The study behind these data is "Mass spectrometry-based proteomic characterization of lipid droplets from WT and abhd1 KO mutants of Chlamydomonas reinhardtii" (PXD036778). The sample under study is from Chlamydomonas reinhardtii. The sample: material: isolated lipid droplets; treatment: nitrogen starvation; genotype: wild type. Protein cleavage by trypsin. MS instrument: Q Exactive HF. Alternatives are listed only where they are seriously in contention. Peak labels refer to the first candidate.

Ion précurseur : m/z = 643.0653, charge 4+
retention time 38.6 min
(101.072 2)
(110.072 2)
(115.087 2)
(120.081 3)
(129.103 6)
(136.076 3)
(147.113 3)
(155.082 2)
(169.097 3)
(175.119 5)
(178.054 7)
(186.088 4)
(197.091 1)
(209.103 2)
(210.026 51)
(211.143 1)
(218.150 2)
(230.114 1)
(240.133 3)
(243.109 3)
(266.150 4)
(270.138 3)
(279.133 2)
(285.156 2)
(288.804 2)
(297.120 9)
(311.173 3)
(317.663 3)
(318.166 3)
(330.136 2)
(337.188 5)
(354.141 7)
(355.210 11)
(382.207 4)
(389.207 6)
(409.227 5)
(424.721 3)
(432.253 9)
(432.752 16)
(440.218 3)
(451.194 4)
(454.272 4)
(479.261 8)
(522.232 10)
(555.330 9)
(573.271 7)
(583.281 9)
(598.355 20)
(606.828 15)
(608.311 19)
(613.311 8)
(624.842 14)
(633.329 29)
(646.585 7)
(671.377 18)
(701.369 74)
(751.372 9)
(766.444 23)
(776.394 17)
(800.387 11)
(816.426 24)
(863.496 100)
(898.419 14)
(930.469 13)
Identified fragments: 147.113 -> y1 +K, 218.150 -> y2 +A, 355.210 -> y3 +H, 454.272 -> y4 +V, 555.330 -> y5 +T, 816.426 -> y8 +GGF, 930.469 -> y9 +N, 186.088 -> b2 +QG, 129.103 -> y1-H2O, 297.120 -> b3-NH3, 354.141 -> b4-NH3, 451.194 -> b5-NH3, 522.232 -> b6-NH3, 101.072 -> a1, 110.072 -> immonium H, 120.081 -> immonium F
Peptide matches:
* QGQGPAGSDKADVAATGQNGGFTVHAK (fairly confident, 90%)
Bonds covered: 8 of 26
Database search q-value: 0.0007
Source protein: Phospholipid/glycerol acyltransferase domain-containing protein (CHLRE_17g707300v5, A0A2K3CPD5)
Residues: 358-384
Observed mass: 2568.232 Da